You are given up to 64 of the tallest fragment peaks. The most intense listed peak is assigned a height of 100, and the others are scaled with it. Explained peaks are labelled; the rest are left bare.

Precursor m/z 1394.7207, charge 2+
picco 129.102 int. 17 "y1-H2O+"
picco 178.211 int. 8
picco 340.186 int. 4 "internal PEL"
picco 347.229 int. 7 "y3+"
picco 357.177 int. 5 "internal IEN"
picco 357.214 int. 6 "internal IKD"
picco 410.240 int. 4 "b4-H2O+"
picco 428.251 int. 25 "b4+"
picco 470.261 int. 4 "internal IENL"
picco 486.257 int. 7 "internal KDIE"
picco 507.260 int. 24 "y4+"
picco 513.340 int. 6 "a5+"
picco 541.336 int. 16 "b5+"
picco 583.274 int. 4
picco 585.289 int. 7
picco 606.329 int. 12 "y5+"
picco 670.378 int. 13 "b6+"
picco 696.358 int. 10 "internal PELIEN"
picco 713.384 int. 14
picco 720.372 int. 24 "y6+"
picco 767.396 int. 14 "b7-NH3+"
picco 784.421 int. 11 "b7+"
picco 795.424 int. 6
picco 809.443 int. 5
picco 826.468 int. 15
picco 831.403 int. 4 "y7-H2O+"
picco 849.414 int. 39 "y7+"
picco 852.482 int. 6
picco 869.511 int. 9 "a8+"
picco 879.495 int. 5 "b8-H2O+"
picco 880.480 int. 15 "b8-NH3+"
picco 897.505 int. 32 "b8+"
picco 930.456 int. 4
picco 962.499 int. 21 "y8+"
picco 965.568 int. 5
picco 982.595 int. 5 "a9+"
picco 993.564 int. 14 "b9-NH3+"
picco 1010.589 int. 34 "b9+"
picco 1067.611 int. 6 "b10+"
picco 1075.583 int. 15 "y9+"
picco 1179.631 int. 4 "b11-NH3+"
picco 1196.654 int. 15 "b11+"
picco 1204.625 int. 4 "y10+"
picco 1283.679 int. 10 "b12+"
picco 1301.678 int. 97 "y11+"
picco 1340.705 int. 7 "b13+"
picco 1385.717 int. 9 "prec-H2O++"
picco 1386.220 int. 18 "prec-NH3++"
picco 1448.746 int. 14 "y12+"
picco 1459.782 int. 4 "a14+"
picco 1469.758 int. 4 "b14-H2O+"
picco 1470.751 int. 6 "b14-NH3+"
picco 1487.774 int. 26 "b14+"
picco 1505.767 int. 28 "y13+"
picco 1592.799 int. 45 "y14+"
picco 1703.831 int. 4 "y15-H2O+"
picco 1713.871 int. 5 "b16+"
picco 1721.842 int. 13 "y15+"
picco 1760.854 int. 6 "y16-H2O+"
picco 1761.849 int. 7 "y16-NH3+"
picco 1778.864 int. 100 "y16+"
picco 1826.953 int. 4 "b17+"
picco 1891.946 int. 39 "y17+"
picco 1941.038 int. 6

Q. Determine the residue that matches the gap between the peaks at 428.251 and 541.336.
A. The observed gap, 113.085, agrees with the residue mass of leucine or isoleucine (L/I), 113.084.

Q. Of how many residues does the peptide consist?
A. It contains 25 residues.

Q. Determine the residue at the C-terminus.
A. It is lysine (K).

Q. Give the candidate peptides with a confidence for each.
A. {"AIKDIENLIGESGFPELIENVC(+57.02)SLK": "99%"}

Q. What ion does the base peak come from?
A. The peak at m/z 1778.864 comes from y16+, that is, the last 16 residues (GESGFPELIENVCSLK), charge 1+.

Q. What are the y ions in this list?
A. y3, y4, y5, y6, y7, y8, y9, y10, y11, y12, y13, y14, y15, y16 and y17.

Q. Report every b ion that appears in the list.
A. b4, b5, b6, b7, b8, b9, b10, b11, b12, b13, b14, b16 and b17.